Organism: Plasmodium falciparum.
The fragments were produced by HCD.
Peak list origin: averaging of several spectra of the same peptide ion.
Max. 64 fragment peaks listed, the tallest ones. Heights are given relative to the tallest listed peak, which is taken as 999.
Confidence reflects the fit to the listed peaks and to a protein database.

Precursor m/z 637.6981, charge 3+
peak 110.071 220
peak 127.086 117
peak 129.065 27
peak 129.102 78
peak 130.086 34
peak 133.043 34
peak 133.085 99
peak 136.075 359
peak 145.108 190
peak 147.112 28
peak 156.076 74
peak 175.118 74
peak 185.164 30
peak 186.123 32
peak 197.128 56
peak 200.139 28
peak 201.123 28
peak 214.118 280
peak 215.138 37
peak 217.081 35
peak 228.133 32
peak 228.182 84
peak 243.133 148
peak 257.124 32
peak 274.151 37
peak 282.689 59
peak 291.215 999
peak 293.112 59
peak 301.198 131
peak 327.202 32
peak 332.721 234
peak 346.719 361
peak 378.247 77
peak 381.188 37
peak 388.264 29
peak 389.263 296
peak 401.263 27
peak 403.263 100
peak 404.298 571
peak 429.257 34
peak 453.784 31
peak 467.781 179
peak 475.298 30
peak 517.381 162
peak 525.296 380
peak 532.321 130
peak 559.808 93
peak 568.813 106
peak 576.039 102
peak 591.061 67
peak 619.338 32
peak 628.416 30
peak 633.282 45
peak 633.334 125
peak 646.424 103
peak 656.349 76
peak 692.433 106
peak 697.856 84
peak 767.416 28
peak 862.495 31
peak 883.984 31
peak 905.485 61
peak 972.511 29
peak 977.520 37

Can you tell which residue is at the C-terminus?
That is lysine (K).

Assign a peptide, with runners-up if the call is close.
(itraq4)-FK(itraq4)QIEDSEEIIK(itraq4)
Estimated confidence: 99%

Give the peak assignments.
y_1 (291.215), y_2 (404.298), b_6++ (525.296), b_3++ (346.719), whole tag (145.108), b_5++ (467.781), y_3 (517.381), internal-IE (243.133), b_8++ (633.334), b_3 (692.433), b_7++ (568.813), y_4 (646.424), b_4++ (403.263), b_7-H2O++ (559.808), b_9++ (697.856), b_2++ (282.689), y_7 (977.520), internal-IE-CO (215.138), internal-SE (217.081), y_6 (862.495), y_4-H2O (628.416), internal-K(itraq4)Q (401.263)